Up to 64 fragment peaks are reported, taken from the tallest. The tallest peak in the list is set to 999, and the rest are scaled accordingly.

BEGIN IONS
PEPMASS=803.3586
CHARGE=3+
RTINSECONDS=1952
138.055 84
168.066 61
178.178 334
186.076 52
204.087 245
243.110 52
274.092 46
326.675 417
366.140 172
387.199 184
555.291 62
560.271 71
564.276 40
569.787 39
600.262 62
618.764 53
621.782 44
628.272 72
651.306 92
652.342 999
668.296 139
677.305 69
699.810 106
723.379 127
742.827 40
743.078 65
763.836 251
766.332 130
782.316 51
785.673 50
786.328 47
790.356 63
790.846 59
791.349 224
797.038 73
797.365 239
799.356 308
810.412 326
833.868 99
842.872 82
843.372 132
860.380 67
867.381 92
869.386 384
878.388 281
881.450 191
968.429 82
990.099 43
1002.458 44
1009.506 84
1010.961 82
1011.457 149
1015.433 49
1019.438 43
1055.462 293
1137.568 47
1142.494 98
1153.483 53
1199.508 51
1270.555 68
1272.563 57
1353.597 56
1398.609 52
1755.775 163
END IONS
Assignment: SSLSGQSSM[Oxidation]SGQTVSTTDSSTSNR (90%)
Precursor mass error: +5.6 ppm; Intensity explained: 11%; Cleavages seen: 8 of 23; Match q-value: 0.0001; Precursor neutral mass: 2407.054 Da
Identified fragments: [(560.27, "b6"), (564.28, "y5"), (651.31, "y6"), (766.33, "y7"), (867.38, "y8"), (968.43, "y9"), (1055.46, "y10"), (1153.48, "b12"), (1353.60, "b14")]

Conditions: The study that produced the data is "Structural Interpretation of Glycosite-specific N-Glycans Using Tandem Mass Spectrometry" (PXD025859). Conditions of this sample: organism: Mus musculus; material: brain; treatment: hexosaminidase. Proteins were proteolysed with trypsin. Acquisition details: instrument Orbitrap Fusion Lumos, fragmentation HCD.